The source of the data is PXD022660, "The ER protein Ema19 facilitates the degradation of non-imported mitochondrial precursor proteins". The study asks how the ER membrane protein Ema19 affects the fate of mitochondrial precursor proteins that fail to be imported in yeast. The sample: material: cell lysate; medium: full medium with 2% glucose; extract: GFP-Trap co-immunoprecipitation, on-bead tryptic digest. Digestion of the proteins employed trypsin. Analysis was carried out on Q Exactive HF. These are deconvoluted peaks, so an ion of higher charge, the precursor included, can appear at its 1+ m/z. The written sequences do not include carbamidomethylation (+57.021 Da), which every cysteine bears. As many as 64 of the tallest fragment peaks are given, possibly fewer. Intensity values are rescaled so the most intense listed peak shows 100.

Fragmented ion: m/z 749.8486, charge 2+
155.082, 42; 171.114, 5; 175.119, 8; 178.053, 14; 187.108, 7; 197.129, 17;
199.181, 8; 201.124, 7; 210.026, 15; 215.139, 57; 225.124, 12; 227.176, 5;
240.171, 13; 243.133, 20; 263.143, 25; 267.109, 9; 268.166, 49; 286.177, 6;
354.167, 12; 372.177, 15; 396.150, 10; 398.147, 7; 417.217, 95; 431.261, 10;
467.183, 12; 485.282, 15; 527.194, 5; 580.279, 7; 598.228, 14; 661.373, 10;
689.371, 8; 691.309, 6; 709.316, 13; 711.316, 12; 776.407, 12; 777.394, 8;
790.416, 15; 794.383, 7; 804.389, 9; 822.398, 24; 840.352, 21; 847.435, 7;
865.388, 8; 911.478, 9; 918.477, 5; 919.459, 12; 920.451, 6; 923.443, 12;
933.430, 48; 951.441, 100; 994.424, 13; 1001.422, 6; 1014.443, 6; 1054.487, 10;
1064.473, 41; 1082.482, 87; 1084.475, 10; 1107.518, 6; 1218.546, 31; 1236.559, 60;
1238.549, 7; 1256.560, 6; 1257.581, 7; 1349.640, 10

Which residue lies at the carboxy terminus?
Methionine (M)

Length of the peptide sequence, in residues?
Its length is 13 residues.

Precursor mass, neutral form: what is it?
1497.683 Da, found by subtracting 1.00728 from the m/z and multiplying the difference by 2.

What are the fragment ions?
263.143 = y2 | 417.217 = y4 | 1014.443 = y9 | 1256.560 = y11 | 243.133 = b2 | 372.177 = b3 | 822.398 = b7 | 951.441 = b8 | 1082.482 = b9 | 1236.559 = b11 | 1349.640 = b12 | 1238.549 = y11-18 | 225.124 = b2-18 | 354.167 = b3-18 | 804.389 = b7-18 | 933.430 = b8-18 | 1064.473 = b9-18 | 1218.546 = b11-18 | 215.139 = a2 | 923.443 = a8 | 1054.487 = a9 | 155.082 = PG internal | 171.114 = GL internal | 267.109 = EH internal | 268.166 = PGL internal | 396.150 = EHE internal | 398.147 = HEM internal | 527.194 = EHEM internal

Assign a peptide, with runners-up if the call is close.
* EIELAEHEMPGLM, high

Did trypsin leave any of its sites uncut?
None present.

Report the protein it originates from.
Adenosylhomocysteinase (SAH1, P39954, Saccharomyces cerevisiae), residues 22 to 34.

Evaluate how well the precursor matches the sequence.
Calculation gives m/z 749.8495, hence an error of -1.1 ppm.

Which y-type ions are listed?
y2, y4, y9 and y11.